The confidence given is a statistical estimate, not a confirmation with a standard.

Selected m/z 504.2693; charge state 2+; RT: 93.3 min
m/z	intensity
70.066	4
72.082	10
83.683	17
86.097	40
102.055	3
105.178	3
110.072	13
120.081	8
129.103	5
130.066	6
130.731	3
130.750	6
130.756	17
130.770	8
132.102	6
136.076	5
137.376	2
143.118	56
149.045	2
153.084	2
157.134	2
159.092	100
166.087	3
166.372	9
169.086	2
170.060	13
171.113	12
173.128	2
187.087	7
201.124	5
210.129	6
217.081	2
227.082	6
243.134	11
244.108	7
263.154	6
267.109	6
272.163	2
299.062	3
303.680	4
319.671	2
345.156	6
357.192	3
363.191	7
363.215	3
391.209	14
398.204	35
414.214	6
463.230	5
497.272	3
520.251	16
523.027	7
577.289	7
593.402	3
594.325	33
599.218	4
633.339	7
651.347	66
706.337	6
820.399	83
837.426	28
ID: GLWGPVHEL
Probability: 99%
Modified residues: none
Calculated monoisotopic mass: 1006.5236 Da
Share of listed intensity explained: 61%
Bonds covered: 6 of 8
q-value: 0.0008
Source protein: TRPM8 channel-associated factor 1 (TCAF1, Q9Y4C2)
Organism: Homo sapiens
Neutral mass: 1006.524 Da
Annotated peaks:
* 70.066 = imm P
* 72.082 = imm V
* 86.097 = imm L/I
* 102.055 = imm E
* 110.072 = imm H
* 132.102 = y1
* 143.118 = a2
* 159.092 = imm W
* 171.113 = b2
* 243.134 = y2-18
* 244.108 = int. WG
* 267.109 = int. HE
* 357.192 = b3
* 391.209 = int. GPVH
* 398.204 = y3
* 414.214 = b4
* 463.230 = int. PVHE
* 497.272 = y4
* 594.325 = y5
* 633.339 = y6-18
* 651.347 = y6
* 837.426 = y7

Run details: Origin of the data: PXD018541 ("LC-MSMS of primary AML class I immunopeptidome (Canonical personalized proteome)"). The material is from Homo sapiens. The study sought tumor-specific antigens for an anti-leukemia vaccine by deep profiling of MHC class I-presented peptides from primary acute myeloid leukemia samples of 19 patients. Immunopeptidomes were searched against personalized canonical proteomes derived from each patient's RNA sequencing. One patient sample was expanded as a xenograft tumor in immunodeficient mice. The sample: material: xenograft tumor from NSG mouse; clinical group: acute myeloid leukemia; extract: MHC class I peptides. Undigested sample; no protease applied. For these measurements the instrument was Q Exactive HF.